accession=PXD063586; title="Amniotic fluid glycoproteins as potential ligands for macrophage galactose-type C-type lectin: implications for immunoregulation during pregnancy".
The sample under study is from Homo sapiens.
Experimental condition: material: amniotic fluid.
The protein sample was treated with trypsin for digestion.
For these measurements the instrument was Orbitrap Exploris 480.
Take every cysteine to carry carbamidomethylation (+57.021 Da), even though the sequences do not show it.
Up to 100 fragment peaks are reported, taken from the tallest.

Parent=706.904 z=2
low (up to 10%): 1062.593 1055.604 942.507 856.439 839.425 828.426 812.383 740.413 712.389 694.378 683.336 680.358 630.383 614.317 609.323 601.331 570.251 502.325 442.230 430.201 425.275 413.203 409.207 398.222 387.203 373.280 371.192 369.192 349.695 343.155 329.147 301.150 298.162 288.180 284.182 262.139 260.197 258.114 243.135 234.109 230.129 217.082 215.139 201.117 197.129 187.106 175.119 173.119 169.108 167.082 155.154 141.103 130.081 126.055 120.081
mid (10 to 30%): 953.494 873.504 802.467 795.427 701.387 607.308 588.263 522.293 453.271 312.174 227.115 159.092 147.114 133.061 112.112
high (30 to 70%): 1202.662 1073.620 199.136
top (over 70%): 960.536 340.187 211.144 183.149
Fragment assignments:
ion	m/z
b2+	211.144
b3+	340.187
y9+	960.536
a2+	183.149
y11+	1202.662
y10+	1073.620
a1+	112.112
y8+	873.504
y7+	802.467
b4+	453.271
y1+	147.114
b5-H2O+	522.293
y5+	630.383
y4+	502.325
internal AQE	329.147
y2+	260.197
y3+	373.280
a4+	425.275
internal QEI	371.192
y10-H2O+	1055.604
internal AQEI	442.230
b7-H2O+	694.378
internal EL-CO	215.139
internal EL	243.135
b7+	712.389
internal TAQ	301.150
Suggested sequence: [+26.0157]-IAELSATAQEIIK [0.85]
Modified residues: an acetaldehyde adduct on the N-terminus
Monoisotopic mass: 1411.7922 Da
Share of listed intensity explained: 62%
Bonds covered: 11 of 12
Organism: Homo sapiens
Order not fixed by the main ion series: I1-A2